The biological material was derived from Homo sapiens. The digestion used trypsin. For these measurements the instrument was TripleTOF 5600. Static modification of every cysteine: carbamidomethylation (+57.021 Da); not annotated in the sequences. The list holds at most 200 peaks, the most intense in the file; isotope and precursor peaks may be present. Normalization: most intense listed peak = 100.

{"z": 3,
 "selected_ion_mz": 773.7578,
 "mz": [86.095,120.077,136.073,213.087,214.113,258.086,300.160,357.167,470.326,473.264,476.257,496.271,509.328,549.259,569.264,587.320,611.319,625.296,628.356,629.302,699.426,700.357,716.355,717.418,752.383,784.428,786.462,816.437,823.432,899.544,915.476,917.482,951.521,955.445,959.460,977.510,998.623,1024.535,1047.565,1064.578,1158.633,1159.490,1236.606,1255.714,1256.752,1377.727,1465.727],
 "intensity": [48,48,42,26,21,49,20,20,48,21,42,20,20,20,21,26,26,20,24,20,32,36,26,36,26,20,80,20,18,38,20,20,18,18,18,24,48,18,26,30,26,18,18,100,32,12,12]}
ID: QFVTQLYALPCVLSQTPLLK
Estimated confidence: 90%
Modifications: only the fixed ones
Theoretical neutral mass: 2318.2708 Da
Cleavages seen: 8 of 19
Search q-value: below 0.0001
Source protein: Lysine-specific demethylase 5B (KDM5B, Q9UGL1)
Position in protein: 844-863
Measured neutral mass: 2318.252 Da
Order not fixed by the main ion series: Q1-T4, Q5-L9, Q15-T16, P17-K20
Identified fragments: 1255.714: y11, 786.462: y7, 470.326: y4, 86.095: immonium L/I, 998.623: y9, 476.257: b4, 136.073: immonium Y, 899.544: y8, 700.357: b6-NH3, 699.426: y6, 1064.578: b9, 1047.565: b9-NH3, 1158.633: y10, 628.356: y11^2